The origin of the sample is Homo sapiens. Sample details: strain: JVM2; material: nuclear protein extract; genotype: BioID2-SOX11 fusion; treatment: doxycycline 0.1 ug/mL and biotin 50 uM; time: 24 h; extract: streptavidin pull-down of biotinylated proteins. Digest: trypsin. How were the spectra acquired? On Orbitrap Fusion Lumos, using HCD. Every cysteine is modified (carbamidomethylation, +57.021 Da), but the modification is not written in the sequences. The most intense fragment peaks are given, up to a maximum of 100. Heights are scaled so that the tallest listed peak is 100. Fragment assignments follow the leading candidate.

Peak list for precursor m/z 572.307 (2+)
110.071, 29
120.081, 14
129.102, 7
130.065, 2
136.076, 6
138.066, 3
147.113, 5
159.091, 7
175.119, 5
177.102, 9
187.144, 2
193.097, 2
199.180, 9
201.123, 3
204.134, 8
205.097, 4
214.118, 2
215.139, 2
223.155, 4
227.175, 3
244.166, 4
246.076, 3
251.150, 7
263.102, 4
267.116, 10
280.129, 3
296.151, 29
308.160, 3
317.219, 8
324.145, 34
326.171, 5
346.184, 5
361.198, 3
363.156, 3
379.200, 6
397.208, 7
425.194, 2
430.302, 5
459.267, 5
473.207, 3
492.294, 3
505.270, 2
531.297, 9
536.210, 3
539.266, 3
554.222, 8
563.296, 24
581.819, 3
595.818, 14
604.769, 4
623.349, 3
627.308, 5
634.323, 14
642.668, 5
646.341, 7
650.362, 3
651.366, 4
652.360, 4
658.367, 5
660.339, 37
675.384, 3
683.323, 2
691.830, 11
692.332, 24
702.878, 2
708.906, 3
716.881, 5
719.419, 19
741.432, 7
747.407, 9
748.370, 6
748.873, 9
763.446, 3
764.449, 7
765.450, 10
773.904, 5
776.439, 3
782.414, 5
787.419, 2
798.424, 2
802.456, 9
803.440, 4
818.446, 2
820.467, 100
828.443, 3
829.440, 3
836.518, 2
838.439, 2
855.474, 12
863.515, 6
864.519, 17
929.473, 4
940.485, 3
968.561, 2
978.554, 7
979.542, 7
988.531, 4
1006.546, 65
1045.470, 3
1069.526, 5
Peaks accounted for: {"y_1": 175.119, "y_3": 346.184, "y_4": 459.267, "y_6": 719.419, "y_7": 820.467, "y_8": 1006.546, "b_2": 324.145, "b_3": 425.194, "b_6": 798.424, "y_7-H2O": 802.456, "y_7-NH3": 803.440, "y_8-H2O": 988.531, "a_2": 296.151, "prec-H2O++": 563.296, "int(LL-CO)": 199.180, "int(LL)": 227.175, "imm(H)": 110.071, "imm(F)": 120.081, "imm(W)": 159.091}
Assignment: HWTFLLGNR
Estimated probability: 0.99
Close rivals: -
Elemental formula: C54H78N16O12 | Cleavages seen: 6 of 8 | Protein: Cysteine-rich protein 2-binding protein (KAT14, Q9H8E8) | Protein's organism: Homo sapiens